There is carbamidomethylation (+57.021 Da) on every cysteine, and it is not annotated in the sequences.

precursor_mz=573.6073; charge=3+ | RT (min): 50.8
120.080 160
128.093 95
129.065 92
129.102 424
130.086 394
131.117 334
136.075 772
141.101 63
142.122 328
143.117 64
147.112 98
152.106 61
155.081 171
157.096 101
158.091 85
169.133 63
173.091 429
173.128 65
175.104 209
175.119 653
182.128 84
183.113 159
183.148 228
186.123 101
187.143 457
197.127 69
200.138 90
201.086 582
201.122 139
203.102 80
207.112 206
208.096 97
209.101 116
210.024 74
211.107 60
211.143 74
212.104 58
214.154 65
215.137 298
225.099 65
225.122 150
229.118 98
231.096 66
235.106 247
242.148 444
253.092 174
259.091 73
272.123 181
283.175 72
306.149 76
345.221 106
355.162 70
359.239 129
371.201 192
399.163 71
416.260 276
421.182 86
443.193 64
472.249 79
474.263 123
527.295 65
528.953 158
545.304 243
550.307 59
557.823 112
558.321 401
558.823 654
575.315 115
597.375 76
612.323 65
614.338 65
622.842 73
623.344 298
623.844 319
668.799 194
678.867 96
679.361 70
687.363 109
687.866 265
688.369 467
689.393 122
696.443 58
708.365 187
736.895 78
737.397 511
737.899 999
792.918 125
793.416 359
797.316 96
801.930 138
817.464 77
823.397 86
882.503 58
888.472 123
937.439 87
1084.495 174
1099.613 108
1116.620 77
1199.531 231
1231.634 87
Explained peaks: {"y1": 175.119, "y3": 345.221, "y4": 416.260, "y5": 545.304, "y6": 708.365, "y7": 823.397, "y8": 937.439, "y9": 1084.495, "y10": 1199.531, "y11++": 668.799, "b2": 215.137, "y1-NH3": 158.091, "y5-H2O": 527.295, "b2-H2O": 197.127, "a2": 187.143, "internal AGL": 242.148, "internal PAHD": 421.182, "F immonium": 120.080, "Y immonium": 136.075}
Call: ITPAHDFNDYEAGLR
Confidence: firm
Chemical formula: C76H111N21O25; Calculated monoisotopic mass: 1717.8060 Da; Mass error: -3.4 ppm; Bonds covered: 11 of 14; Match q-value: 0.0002; Organism: Nitrospira moscoviensis

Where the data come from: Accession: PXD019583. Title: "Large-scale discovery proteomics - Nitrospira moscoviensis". Sample: Nitrospira moscoviensis. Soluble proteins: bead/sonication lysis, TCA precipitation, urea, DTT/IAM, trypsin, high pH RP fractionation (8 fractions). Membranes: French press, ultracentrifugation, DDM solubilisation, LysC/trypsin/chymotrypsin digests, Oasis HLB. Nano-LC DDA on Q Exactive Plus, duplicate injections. Sample conditions: run type: fraction series; strain: M-1; genome: NZ_CP011801.1; material: cells; medium: NOB mineral salts medium with nitrite; setting: membrane bioreactor, steady state; extract: soluble protein fraction, high pH reversed-phase fractionated; fraction: high pH fraction 3. Peptides were generated by digestion with trypsin.